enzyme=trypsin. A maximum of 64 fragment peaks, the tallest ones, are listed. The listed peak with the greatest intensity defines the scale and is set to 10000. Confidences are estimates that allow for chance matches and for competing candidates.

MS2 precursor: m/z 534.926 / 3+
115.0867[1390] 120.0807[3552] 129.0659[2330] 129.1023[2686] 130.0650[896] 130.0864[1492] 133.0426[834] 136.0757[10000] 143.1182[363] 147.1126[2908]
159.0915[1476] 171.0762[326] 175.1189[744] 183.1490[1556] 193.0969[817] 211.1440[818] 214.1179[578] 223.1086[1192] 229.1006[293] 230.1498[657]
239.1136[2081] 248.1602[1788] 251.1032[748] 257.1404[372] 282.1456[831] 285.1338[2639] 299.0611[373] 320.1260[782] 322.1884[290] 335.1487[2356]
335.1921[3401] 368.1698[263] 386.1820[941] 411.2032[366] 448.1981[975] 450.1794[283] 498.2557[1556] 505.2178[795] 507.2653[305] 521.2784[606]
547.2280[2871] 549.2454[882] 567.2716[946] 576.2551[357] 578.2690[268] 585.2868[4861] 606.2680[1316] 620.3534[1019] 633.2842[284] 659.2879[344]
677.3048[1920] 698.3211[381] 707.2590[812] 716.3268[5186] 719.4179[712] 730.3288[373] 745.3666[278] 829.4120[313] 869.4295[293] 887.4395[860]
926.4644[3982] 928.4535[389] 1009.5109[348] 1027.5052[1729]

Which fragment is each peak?
m/z 120.0807: Imm-F
m/z 129.0659: b2
m/z 129.1023: y1-H2O
m/z 130.0864: y1-NH3
m/z 136.0757: Imm-Y
m/z 147.1126: y1
m/z 183.1490: internal PI-CO
m/z 211.1440: internal PI
m/z 223.1086: internal SY-CO
m/z 230.1498: y2-H2O
m/z 239.1136: internal HT
m/z 248.1602: y2
m/z 251.1032: internal SY
m/z 257.1404: internal FH-CO
m/z 285.1338: internal FH
m/z 335.1921: y3
m/z 368.1698: internal FHT-H2O
m/z 386.1820: internal FHT
m/z 448.1981: internal YFH
m/z 498.2557: y4
m/z 505.2178: internal GYFH
m/z 549.2454: internal YFHT
m/z 567.2716: y5-H2O
m/z 576.2551: b5
m/z 585.2868: y5
m/z 659.2879: b6-H2O
m/z 677.3048: b6
m/z 698.3211: y6-H2O
m/z 716.3268: y6
m/z 829.4120: y7
m/z 869.4295: b8-H2O
m/z 887.4395: b8
m/z 926.4644: y8
m/z 1027.5052: y9

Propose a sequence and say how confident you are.
1. AGYFHTPIMSYSTK (0.99)